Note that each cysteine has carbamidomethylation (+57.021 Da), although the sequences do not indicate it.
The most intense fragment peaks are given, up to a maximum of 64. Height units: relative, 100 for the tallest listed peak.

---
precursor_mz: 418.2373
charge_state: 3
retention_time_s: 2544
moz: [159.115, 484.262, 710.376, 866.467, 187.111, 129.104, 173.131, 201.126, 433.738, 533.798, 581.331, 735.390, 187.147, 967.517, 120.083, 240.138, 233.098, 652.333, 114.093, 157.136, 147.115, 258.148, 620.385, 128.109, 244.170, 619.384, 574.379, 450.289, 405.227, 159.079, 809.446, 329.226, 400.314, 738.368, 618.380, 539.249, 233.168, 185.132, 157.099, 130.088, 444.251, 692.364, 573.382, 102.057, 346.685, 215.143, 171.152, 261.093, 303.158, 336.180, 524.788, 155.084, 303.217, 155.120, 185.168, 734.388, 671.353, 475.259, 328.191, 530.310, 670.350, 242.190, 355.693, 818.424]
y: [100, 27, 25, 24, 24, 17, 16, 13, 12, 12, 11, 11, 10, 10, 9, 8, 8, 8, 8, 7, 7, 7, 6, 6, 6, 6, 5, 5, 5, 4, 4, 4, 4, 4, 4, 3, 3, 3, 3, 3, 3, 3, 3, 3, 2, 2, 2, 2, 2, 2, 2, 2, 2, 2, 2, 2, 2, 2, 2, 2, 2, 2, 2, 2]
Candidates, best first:
  SVVTGVEMFRK [99%]
Modified residues: none
Elemental formula: C55H93N15O16S
Theoretical neutral mass: 1251.6645 Da
Backbone bonds with an ion: 9 of 10
Peak annotations:
159.115	a2
484.262	y8^2
710.376	y5
866.467	y7
187.111	b2
129.104	y1-H2O
173.131	VT-CO internal
201.126	VT internal
433.738	y7^2
533.798	y9^2
581.331	y4
967.517	y8
120.083	imm(F)
240.138	VTG-H2O internal
233.098	EM-CO internal
147.115	y1
258.148	VTG internal
450.289	y3
405.227	y6^2
159.079	TG internal
809.446	y6
157.099	GV internal
130.088	y1-NH3
444.251	b5
692.364	y5-H2O
102.057	imm(E)
346.685	y5-H2O^2
261.093	EM internal
524.788	y9-H2O^2
303.217	y2
475.259	y8-H2O^2
355.693	y5^2

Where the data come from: Experimental condition: material: bacterial cells; medium: meat simulation medium; time: exponential growth phase. enzyme=trypsin. Instrument used: Q Exactive HF-X. Fragmentation used: HCD.